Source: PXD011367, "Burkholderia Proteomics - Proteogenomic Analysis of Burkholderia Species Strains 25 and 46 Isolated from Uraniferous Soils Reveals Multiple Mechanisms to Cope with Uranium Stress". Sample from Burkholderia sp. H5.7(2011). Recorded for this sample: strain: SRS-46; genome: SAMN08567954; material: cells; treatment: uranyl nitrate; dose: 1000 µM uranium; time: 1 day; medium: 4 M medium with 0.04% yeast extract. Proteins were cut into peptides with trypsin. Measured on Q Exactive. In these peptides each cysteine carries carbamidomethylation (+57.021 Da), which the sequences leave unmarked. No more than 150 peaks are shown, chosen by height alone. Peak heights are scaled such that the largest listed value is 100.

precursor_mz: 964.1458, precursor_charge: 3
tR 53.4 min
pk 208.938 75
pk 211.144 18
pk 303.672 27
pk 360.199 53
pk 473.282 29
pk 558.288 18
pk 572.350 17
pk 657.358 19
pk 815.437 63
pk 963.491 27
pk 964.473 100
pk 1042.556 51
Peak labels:
- y7, 815.437
- y3, 360.199
- y9, 1042.556
- y4, 473.282
- b6, 657.358
- b5, 558.288
- int PL, 211.144
- y5, 572.350
Peptide: EFPLAVWQTGSGTQTNMNLNEVIANR
Reliability: 90%
Other contenders: n/a
Modified residues: none
Chemical formula: C125H196N36O41S
Calculated monoisotopic mass: 2889.4079 Da
Precursor error: +2.6 ppm
Explained intensity: 54%
Cleavages seen: 7 of 25
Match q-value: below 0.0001
Stretches of unproven order: E1-A5, W7-M17, N18-L19, N20-E21, A24-R26